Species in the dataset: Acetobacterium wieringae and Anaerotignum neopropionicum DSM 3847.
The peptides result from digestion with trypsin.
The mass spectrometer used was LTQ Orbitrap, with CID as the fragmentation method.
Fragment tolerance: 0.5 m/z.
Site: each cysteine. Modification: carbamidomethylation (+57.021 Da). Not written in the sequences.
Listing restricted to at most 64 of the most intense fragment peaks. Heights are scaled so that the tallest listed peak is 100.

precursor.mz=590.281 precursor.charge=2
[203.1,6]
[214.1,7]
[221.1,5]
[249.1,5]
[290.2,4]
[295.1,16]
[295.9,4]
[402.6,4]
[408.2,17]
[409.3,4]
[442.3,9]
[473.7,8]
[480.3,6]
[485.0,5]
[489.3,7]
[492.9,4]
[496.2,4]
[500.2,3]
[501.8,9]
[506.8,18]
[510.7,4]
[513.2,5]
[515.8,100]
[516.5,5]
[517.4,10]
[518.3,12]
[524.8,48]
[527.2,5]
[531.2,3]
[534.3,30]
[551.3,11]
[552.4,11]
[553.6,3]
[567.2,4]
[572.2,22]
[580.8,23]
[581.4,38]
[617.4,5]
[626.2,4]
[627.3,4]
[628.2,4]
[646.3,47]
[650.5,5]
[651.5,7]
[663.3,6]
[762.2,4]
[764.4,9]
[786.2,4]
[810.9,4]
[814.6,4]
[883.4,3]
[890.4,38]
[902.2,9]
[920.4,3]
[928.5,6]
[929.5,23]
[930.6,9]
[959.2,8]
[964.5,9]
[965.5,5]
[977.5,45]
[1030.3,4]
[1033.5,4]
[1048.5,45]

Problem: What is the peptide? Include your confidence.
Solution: KASDDEPFSAL (0.99)

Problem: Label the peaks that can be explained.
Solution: {"203.1": "y2", "290.2": "y3", "500.2": "b5-NH3", "517.4": "b5", "524.8": "b10 2+", "534.3": "y5", "581.4": "prec-H2O 2+", "646.3": "b6", "663.3": "y6", "890.4": "b8", "977.5": "b9", "1033.5": "y10-H2O", "1048.5": "b10"}

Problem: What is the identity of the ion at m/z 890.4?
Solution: m/z 890.4 is identified as b8, representing the first 8 residues (KASDDEPF), charge 1+.

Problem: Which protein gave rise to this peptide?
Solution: Elongation factor G (fusA_2, A0A1F2PEN7, Acetobacterium wieringae), residues 301 to 311.

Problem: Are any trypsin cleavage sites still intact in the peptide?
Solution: 1, namely after K1.

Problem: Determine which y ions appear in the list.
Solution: y2, y3, y5 and y6.